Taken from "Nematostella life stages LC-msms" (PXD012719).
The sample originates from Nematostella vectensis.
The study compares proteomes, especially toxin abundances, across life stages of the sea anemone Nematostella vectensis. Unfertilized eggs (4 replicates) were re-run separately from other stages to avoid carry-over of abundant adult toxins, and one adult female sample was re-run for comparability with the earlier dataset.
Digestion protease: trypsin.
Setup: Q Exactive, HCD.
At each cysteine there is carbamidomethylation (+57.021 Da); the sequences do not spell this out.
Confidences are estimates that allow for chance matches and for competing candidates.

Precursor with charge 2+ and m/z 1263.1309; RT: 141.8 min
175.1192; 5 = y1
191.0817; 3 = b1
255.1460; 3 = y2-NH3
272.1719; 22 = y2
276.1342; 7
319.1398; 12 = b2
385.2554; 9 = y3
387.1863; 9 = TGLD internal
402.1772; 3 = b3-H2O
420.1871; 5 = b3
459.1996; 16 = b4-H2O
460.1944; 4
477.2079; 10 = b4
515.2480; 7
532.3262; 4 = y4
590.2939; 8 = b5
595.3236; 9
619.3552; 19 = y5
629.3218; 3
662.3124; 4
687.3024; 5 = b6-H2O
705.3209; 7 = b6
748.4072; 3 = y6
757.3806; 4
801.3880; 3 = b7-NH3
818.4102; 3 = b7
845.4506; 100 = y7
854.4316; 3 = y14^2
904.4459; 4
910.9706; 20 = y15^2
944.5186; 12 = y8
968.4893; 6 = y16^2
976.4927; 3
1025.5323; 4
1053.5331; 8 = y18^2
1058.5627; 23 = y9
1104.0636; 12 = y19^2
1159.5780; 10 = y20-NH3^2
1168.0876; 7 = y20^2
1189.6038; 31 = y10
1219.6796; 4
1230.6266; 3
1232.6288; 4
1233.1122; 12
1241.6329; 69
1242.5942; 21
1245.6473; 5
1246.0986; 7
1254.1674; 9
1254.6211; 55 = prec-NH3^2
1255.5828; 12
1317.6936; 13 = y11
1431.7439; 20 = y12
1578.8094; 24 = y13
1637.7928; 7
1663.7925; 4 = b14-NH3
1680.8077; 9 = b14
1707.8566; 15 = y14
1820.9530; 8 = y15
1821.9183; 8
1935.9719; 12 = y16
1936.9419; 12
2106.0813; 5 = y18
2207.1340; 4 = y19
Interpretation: [Carbamyl]-FQTGLDLEFNKMNVPESFLPR (confidence 80%); alternatively other (confidence 20%)
Measured neutral mass: 2524.247 Da